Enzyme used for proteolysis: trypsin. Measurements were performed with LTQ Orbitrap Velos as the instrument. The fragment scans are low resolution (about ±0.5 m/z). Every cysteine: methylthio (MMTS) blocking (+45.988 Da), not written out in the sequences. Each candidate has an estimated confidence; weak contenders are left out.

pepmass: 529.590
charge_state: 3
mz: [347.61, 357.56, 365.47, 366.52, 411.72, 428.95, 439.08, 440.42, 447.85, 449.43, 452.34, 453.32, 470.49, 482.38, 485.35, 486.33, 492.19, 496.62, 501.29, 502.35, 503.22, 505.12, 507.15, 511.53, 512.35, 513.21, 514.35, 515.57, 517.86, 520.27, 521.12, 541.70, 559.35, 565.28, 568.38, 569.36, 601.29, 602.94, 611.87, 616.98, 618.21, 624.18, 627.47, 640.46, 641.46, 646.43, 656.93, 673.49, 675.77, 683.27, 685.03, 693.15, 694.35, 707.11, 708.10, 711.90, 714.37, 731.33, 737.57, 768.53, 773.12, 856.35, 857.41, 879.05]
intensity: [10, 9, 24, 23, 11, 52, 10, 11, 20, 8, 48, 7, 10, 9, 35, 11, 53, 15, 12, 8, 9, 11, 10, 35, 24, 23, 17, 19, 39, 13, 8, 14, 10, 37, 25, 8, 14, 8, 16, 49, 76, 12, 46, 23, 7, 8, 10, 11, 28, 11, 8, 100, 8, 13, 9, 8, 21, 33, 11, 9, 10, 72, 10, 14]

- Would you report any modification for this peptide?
  No modifications to list.

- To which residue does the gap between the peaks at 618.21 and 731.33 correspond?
  With a residue mass of 113.08, leucine or isoleucine (L/I) matches the gap of 113.12.

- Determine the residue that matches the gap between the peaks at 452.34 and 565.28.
  The gap amounts to 112.94; the matching residue is leucine or isoleucine (L/I) at residue mass 113.08.

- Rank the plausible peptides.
  DSMGNILYQLSSMK, 99%

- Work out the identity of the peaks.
  452.34 y(4), 565.28 y(5), 856.35 y(7), 428.95 y(7) 2+, 485.35 y(8) 2+, 541.70 y(9) 2+, 627.47 y(11) 2+, 505.12 b(5), 618.21 b(6), 731.33 b(7), 447.85 b(8) 2+, 511.53 b(9) 2+, 568.38 b(10) 2+, 611.87 b(11) 2+, 646.43 b(12)-H2O 2+, 693.15 y(6) or y(12) 2+, 453.32 y(4) M+1, 857.41 y(7) M+1

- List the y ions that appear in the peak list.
  y4, y5, y7, y8, y9 and y11.

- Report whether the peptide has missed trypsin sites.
  No.